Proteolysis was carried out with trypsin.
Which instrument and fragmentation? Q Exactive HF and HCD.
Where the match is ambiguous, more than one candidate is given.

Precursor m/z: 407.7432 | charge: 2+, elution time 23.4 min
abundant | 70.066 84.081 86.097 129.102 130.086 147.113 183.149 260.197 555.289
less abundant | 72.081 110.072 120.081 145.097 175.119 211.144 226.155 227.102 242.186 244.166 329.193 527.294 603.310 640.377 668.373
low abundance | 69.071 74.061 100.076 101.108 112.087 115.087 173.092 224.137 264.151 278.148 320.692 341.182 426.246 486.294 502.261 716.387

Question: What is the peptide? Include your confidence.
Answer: TARPEIK
Confidence in the match: 99%
Other contenders: n/a

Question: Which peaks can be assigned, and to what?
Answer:
imm(P): 70.066
a1: 74.061
imm(K-NH3): 84.081
imm(L/I): 86.097
imm(K): 101.108
imm(R-NH3): 112.087
y1-H2O: 129.102
y1-NH3: 130.086
a2: 145.097
y1: 147.113
b2: 173.092
PE internal: 227.102
y2-H2O: 242.186
y2: 260.197
b5++: 278.148
b3: 329.193
b4: 426.246
y4: 486.294
a5: 527.294
b5: 555.289
a6: 640.377
b6: 668.373